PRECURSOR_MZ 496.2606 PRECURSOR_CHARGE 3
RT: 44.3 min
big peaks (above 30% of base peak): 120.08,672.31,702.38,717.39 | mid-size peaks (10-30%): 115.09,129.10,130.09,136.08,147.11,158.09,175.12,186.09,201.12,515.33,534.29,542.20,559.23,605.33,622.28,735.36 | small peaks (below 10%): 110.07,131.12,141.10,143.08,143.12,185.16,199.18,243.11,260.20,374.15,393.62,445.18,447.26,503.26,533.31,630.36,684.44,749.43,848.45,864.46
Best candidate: [Carbamidomethyl]-GAMQNIIPASTGAAK [0.70] / something unlisted [0.30]
Precursor neutral mass: 1485.760 Da
Fragment assignments: 147.11 is y_1 | 447.26 is y_5 | 534.29 is y_6 | 605.33 is y_7 | 702.38 is y_8 | 186.09 is b_2 | 445.18 is b_4 | 559.23 is b_5 | 672.31 is b_6 | 129.10 is y_1-H2O | 130.09 is y_1-NH3 | 201.12 is y_2-NH3 | 542.20 is b_5-NH3 | 158.09 is a_2 | 115.09 is int(AA-CO) | 143.08 is int(AA) | 243.11 is int(QN) | 374.15 is int(MQN)

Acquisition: Sample origin: Schistosoma mansoni. Digestion enzyme: trypsin. Measured on Q Exactive HF.